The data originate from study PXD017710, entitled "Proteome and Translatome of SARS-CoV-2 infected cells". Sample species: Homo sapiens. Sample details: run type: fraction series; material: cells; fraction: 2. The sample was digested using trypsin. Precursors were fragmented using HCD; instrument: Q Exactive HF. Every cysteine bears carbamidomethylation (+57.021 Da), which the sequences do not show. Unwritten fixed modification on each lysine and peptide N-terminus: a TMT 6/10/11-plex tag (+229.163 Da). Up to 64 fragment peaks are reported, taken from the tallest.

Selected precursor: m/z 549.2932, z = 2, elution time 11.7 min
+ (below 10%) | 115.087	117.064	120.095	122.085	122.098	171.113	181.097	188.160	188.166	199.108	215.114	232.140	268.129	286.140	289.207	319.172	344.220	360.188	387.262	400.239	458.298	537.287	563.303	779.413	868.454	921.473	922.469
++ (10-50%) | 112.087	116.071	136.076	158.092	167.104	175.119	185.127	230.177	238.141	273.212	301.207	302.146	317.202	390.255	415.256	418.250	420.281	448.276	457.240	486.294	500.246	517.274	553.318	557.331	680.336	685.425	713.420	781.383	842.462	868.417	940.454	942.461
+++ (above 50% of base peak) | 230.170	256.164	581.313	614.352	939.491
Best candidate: STYPTSGR (firm)
PTMs: only the fixed ones; Formula: C44[13C]4H77N12[15N]O16; Error: +0.2 ppm; Matched intensity: 35%; Backbone bonds with an ion: 6 of 7; Species: Homo sapiens; Measured neutral mass: 1096.572 Da
Matched peaks: 581.313 = b3 | 230.170 = whole tag | 418.250 = b2 | 175.119 = y1 | 158.092 = y1-NH3 | 553.318 = a3 | 500.246 = y5-NH3 | 517.274 = y5 | 317.202 = b1 | 136.076 = imm(Y) | 781.383 = y7 | 680.336 = y6 | 112.087 = imm(R-NH3) | 390.255 = a2 | 302.146 = y3-NH3 | 400.239 = b2-H2O | 215.114 = y2-NH3 | 289.207 = a1 | 563.303 = b3-H2O | 232.140 = y2 | 268.129 = int. PTS-H2O | 779.413 = b5 | 319.172 = y3 | 286.140 = int. PTS